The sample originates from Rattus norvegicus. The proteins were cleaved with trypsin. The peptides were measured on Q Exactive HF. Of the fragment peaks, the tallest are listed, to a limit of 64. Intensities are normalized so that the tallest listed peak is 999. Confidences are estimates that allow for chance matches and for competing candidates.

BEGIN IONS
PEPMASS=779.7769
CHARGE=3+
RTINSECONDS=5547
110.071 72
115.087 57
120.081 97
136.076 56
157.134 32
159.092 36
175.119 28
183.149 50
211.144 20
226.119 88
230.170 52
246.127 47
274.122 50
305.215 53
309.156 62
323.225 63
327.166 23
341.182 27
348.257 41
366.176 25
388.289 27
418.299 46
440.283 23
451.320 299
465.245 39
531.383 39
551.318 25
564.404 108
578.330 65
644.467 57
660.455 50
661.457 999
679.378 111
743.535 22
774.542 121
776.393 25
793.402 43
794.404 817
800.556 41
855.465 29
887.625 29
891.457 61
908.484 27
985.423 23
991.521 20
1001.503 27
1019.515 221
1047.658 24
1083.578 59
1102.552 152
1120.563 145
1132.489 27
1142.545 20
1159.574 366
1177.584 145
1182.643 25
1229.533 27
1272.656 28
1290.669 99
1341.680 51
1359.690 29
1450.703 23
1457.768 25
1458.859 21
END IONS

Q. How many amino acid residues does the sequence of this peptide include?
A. The peptide has 15 residues.

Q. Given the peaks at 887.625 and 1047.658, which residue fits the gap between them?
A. The gap comes to 160.033. The residue that fits is cysteine (C) with carbamidomethylation, residue mass 160.031.

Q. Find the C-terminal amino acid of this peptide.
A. Lysine, i.e. K.

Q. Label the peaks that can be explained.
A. internal LP-CO (183.149), internal LP (211.144), internal PQ (226.119), internal LC(+57.02)-CO (246.127), internal LC(+57.02) (274.122), cleaved tag (305.215), internal PQT-H2O (309.156), internal PQT (327.166), y1+ (451.320), b1+ (465.245), y2+ (564.404), b2+ (578.330), y3+ (661.457), b3+ (679.378), y4+ (774.542), b4-H2O+ (776.393), b4+ (794.404), y5+ (887.625), b5+ (891.457), a6+ (991.521), b6-H2O+ (1001.503), b6+ (1019.515), y6+ (1047.658), b7-H2O+ (1102.552), b7+ (1120.563), b8-H2O+ (1159.574), b8+ (1177.584), b9-H2O+ (1272.656), b9+ (1290.669), b10+ (1450.703)

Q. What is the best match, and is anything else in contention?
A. (+304.21)-C(+57.02)ITDPQTGLC(+57.02)LLPLK(+304.21)
How sure: 0.99

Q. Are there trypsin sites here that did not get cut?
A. No.

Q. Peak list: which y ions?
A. y1, y2, y3, y4, y5 and y6.